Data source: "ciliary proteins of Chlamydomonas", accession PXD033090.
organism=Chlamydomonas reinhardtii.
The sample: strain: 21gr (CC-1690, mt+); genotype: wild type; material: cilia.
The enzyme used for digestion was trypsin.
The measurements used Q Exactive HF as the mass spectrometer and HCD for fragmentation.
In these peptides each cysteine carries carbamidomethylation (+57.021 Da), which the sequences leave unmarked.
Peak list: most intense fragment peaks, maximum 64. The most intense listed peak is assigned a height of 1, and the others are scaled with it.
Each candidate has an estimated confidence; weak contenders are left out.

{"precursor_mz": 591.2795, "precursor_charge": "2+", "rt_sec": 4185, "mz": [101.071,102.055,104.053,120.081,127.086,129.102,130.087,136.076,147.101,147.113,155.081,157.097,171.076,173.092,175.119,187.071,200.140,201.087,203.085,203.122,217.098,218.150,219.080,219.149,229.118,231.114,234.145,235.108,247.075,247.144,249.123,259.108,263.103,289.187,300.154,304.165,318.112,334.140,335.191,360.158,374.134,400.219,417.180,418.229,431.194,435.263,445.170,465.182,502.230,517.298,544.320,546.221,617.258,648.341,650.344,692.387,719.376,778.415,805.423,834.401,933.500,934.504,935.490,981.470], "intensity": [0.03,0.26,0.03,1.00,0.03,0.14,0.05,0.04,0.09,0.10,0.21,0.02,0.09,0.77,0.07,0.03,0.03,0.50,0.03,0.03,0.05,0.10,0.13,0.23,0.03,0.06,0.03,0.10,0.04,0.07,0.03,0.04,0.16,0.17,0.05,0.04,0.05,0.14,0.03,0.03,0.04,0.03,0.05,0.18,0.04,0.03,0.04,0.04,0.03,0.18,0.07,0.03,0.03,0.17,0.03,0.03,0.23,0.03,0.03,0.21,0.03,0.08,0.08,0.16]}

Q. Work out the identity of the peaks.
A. y1 = 147.11 | y2 = 218.15 | y3 = 289.19 | y4 = 418.23 | y5 = 517.30 | y6 = 648.34 | y7 = 719.38 | y8 = 834.40 | y9 = 981.47 | b2 = 201.09 | y1-H2O = 129.10 | y1-NH3 = 130.09 | y2-H2O = 200.14 | y4-H2O = 400.22 | b4-H2O = 445.17 | a2 = 173.09 | DA internal = 187.07 | AM internal = 203.09 | VE internal = 229.12 | FD-CO internal = 235.11 | FD internal = 263.10 | VEA internal = 300.15 | DAM internal = 318.11 | FDA internal = 334.14 | MVE internal = 360.16 | DAMV internal = 417.18 | AMVE internal = 431.19 | FDAM internal = 465.18 | imm E = 102.06 | imm M = 104.05 | imm F = 120.08

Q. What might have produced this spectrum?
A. AEFDAMVEAAK
Posterior probability: 99%

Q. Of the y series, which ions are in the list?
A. y1, y2, y3, y4, y5, y6, y7, y8 and y9.

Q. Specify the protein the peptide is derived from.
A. Nucleoside diphosphate kinase 6 (CHLRE_16g654300v5, Q69B19), residues 240 to 250.